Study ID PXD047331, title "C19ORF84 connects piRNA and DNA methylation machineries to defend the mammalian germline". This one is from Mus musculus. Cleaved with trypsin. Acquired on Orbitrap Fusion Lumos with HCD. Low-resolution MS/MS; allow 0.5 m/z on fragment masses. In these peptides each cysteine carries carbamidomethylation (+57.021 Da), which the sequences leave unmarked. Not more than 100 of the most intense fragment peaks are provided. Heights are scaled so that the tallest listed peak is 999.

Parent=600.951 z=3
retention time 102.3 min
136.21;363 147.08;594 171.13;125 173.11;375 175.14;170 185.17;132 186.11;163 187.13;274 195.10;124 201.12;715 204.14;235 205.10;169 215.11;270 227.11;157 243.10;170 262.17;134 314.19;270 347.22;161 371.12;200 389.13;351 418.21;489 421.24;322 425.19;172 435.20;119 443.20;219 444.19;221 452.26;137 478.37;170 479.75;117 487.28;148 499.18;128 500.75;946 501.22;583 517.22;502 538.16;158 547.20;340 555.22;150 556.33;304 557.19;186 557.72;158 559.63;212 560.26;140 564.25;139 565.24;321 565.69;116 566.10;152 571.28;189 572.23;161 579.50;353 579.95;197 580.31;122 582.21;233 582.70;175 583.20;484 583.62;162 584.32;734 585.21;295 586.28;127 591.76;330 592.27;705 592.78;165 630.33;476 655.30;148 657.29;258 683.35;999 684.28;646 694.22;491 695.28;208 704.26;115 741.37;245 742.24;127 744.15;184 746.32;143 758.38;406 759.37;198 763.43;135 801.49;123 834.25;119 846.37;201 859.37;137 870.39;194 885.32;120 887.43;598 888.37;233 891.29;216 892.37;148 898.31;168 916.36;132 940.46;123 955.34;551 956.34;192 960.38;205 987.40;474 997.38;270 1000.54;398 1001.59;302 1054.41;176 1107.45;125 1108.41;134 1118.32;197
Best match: HGLLYVYGGM(ox)FEAGDR (confidence 0.99)
Modified residues: oxidation on M10 | Elemental formula: C81H117N21O24S | Theoretical neutral mass: 1799.8301 Da | Share of listed intensity explained: 25% | Backbone bonds with an ion: 12 of 15 | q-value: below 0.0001 | Species: Mus musculus | Order not fixed by the main ion series: H1-G2, G14-D15
Marked peaks: 136.21 immonium Y | 175.14 y1 | 195.10 b2 | 347.22 y3 | 418.21 y4 | 421.24 b4 | 452.26 b8++ | 478.37 y9++ | 547.20 y5 | 559.63 y10++ | 584.32 b5 | 585.21 b5 M+1 | 683.35 b6 | 694.22 y6 | 695.28 y6 M+1 | 846.37 b7 | 898.31 y8 | 955.34 y9 | 956.34 y9 M+1 | 960.38 b9 | 1107.45 b10